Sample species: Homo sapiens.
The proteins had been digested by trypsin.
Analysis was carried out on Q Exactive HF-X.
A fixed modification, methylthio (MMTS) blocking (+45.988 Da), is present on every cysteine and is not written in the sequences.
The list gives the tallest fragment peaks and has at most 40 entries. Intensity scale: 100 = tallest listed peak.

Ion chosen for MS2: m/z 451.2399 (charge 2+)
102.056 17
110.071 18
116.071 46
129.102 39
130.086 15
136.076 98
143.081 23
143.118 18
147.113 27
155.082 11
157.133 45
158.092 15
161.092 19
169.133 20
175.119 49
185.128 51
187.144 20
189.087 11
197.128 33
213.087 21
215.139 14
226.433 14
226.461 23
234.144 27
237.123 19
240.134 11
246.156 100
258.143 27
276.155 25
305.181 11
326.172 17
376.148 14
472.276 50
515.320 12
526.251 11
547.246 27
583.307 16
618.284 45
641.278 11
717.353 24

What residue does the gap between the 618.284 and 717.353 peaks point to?
Here the gap is 99.069, a match for valine (V) with its residue mass of 99.068.

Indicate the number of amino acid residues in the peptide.
Length: 9 residues.

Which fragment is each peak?
y2 at 246.156, b2 at 185.128, y1 at 175.119, y6 at 618.284, a2 at 157.133, y5 at 547.246, y7 at 717.353, E immonium at 102.056, y1-NH3 at 158.092

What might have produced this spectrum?
LAVAGEDAR
Match confidence: 0.99

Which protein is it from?
Coronin-7 (CORO7, P57737), residues 560 to 568.